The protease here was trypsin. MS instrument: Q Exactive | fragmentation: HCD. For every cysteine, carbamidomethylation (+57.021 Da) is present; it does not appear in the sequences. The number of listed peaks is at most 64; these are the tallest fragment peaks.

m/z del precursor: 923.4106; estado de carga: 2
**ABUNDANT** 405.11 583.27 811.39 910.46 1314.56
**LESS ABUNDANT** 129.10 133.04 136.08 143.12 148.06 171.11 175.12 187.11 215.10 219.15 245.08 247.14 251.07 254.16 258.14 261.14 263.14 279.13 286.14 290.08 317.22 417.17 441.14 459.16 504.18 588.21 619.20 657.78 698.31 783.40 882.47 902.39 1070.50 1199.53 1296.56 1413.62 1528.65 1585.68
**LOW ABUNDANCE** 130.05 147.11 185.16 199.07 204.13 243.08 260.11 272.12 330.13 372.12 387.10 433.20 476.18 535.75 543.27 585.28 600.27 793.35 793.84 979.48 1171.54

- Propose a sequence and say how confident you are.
  RPGEEEIVCEDVDGLE
P(correct): 0.99
Other contenders: -

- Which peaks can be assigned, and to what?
  148.06 y1 +E
261.14 y2 +L
433.20 y4 +DG
254.16 b2 +RP
698.31 b6
811.39 b7 +I
910.46 b8 +V
1070.50 b9 +C
535.75 b9 2+
1199.53 b10 +E
600.27 b10 2+
1314.56 b11 +D
657.78 b11 2+
1413.62 b12 +V
1528.65 b13 +D
1585.68 b14 +G
793.35 b14 2+
130.05 y1-H2O
1296.56 b11-H2O
783.40 a7
882.47 a8
1171.54 a10
143.12 internal GL-CO
171.11 internal GL
187.11 internal DV-CO
215.10 internal DV
245.08 internal ED
260.11 internal VC
272.12 internal VDG
286.14 internal DGL
290.08 internal CE
330.13 internal DVD
387.10 internal CED-H2O
405.11 internal CED
504.18 internal VCED
133.04 Imm-C(cam)

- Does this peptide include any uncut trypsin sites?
  Missed sites: 0.

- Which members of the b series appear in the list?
  b2, b6, b7, b8, b9, b10, b11, b12, b13 and b14.

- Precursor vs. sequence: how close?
  The deviation from the calculated m/z of 923.4122 is -1.7 ppm.